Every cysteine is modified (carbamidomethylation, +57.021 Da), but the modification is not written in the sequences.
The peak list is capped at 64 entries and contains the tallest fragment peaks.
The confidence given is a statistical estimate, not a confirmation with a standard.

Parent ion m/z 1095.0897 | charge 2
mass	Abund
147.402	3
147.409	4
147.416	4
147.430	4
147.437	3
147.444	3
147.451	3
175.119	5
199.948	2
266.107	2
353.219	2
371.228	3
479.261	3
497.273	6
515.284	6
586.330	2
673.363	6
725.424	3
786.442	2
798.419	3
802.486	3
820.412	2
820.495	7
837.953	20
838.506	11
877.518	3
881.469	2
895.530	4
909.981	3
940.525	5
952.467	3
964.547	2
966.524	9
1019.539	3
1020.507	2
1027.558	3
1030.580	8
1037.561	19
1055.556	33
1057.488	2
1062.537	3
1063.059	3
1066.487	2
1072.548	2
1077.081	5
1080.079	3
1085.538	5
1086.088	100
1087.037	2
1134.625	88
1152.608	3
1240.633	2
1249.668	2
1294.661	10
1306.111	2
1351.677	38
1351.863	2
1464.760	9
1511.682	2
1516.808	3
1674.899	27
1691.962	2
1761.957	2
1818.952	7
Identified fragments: 175.119 y1; 353.219 b3-H2O; 371.228 b3; 497.273 b5-H2O; 515.284 b5; 586.330 y6; 673.363 y7; 725.424 b7; 786.442 y8; 820.495 b8-H2O; 837.953 y17 2+; 838.506 b8; 877.518 b9-H2O; 881.469 y18 2+; 895.530 b9; 909.981 y19 2+; 940.525 y10; 966.524 y20 2+; 1027.558 a10; 1030.580 y21 2+; 1037.561 y11; 1055.556 b10; 1086.088 p-H2O 2+; 1134.625 y12; 1152.608 b11; 1249.668 b12; 1294.661 y13; 1351.677 y14; 1464.760 y15; 1516.808 b15; 1674.899 y17; 1818.952 y19
First choice: EKLGSPLLGCPPPGLSGSGPIR - confident, 99%
PTMs: only the fixed ones; Chemical formula: C96H161N27O29S; Precursor error: -1.2 ppm; Bonds covered: 15 of 21; Precursor neutral mass: 2188.165 Da

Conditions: Recorded for this sample: run type: standard. Peptides were fragmented with HCD. The sample consists of synthetic peptides.